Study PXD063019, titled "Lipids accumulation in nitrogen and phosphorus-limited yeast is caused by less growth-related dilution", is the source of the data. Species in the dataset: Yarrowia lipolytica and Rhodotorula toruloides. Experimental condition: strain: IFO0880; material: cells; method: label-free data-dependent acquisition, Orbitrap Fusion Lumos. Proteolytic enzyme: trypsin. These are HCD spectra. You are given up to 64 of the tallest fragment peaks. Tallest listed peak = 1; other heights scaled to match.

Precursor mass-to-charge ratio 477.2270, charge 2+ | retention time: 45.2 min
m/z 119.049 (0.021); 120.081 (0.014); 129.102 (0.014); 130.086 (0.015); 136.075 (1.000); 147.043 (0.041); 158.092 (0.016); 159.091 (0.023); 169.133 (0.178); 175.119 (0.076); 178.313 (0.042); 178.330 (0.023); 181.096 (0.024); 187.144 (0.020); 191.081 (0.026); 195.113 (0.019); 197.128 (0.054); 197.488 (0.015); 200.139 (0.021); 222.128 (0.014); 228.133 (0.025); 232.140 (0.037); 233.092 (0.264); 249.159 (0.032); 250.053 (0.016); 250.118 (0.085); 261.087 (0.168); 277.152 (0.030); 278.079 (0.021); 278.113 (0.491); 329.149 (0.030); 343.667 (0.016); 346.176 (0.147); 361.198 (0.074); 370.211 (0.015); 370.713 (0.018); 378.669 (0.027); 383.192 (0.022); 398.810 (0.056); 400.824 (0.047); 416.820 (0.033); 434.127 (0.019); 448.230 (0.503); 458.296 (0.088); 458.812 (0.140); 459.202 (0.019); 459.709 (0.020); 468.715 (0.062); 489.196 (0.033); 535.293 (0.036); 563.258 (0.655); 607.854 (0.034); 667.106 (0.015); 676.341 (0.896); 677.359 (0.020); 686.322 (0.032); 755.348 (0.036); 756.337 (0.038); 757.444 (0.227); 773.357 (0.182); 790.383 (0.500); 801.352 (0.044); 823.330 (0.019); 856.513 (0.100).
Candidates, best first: {"YNIDSWR": "99%"}
Mods: none
Elemental formula: C43H60N12O13
Calculated monoisotopic mass: 952.4403 Da
Error: -0.9 ppm
Cleavages seen: 6 of 6
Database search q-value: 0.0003
Precursor neutral mass: 952.439 Da
Peptide ends: one end was not made by the enzyme
Residues whose order the peaks leave open: none
Explained peaks: 136.075 is imm Y; 158.092 is y1-NH3; 159.091 is imm W; 175.119 is y1; 200.139 is int NI-CO; 228.133 is int NI; 250.118 is a2; 261.087 is b2-NH3; 278.113 is b2; 361.198 is y2; 448.230 is y3; 468.715 is parent-NH3++; 489.196 is b4-NH3; 563.258 is y4; 676.341 is y5; 773.357 is y6-NH3; 790.383 is y6